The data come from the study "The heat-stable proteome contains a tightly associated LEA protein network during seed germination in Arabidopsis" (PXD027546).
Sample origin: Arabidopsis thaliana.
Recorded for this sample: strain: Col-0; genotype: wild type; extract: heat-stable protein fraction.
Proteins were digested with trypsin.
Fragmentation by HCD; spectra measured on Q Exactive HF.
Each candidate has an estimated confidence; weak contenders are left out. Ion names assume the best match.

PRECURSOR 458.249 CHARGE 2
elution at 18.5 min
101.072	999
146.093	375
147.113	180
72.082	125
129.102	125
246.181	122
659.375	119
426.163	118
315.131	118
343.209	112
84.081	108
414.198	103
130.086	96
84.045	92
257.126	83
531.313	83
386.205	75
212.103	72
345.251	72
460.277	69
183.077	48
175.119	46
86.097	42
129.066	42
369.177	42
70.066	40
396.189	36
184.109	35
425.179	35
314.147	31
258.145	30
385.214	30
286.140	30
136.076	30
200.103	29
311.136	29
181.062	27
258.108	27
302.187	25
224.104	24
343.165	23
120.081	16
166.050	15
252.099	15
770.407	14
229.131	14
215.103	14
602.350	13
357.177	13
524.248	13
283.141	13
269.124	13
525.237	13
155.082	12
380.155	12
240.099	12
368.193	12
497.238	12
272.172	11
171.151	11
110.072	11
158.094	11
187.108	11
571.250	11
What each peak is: [(147.113, "y1 +K"), (246.181, "y2 +V"), (345.251, "y3 +V"), (460.277, "y4 +D"), (531.313, "y5 +A"), (602.350, "y6 +A"), (659.375, "y7 +G"), (129.066, "b1 +[+57.0215]-A"), (257.126, "b2 +Q"), (314.147, "b3 +G"), (571.250, "b6 +AAD"), (129.102, "y1-H2O"), (130.086, "y1-NH3"), (770.407, "y8-NH3"), (385.214, "y8-H2O^2+"), (240.099, "b2-NH3"), (101.072, "a1"), (229.131, "a2"), (187.108, "internal DV-CO"), (200.103, "internal GAA"), (215.103, "internal DV"), (258.108, "internal AAD"), (286.140, "internal ADV"), (315.131, "internal GAAD"), (357.177, "internal AADV"), (72.082, "imm(V)"), (84.045, "imm(Q-NH3)"), (84.081, "imm(K-NH3)")]
Possible identities:
#1 [+57.0215]-AQGAADVVK [highly likely]
Chemical formula: C38H66N12O14
Bond coverage: 8 of 8
Precursor neutral mass: 914.483 Da
Stretches of unproven order: none